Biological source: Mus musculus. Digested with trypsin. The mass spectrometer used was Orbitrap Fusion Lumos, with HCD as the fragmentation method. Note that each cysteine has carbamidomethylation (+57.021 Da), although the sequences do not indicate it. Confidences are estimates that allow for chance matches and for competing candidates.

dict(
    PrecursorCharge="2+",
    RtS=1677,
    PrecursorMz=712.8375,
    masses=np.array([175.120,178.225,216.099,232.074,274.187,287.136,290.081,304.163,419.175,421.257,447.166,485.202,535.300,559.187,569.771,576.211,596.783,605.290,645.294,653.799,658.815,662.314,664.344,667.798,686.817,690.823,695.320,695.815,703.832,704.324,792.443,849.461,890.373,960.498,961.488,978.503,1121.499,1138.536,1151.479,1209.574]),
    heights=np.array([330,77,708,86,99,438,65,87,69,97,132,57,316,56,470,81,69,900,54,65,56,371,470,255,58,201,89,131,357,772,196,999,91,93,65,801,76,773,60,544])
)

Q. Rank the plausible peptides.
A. TNACEGKENFVR (99%)

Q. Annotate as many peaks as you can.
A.
- 175.12: y1
- 274.19: y2
- 421.26: y3
- 535.30: y4
- 664.34: y5
- 792.44: y6
- 849.46: y7
- 978.50: y8
- 1138.54: y9
- 569.77: y9^2
- 1209.57: y10
- 605.29: y10^2
- 662.31: y11^2
- 216.10: b2
- 287.14: b3
- 447.17: b4
- 576.21: b5
- 890.37: b8
- 1151.48: b10
- 960.50: y8-18
- 1121.50: y9-17
- 596.78: y10-17^2
- 653.80: y11-17^2
- 559.19: b5-17
- 419.18: a4
- 703.83: precursor-18^2
- 704.32: precursor-17^2
- 232.07: int(AC)
- 290.08: int(CE)

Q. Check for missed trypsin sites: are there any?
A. The chain stayed uncut after K7, which makes 1.

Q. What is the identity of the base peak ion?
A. The ion observed at m/z 849.461 is y7. It represents the last 7 residues (GKENFVR), charge 1+.

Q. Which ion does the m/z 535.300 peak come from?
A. At m/z 535.300 the ion is y4, which denotes the last 4 residues (NFVR), charge 1+.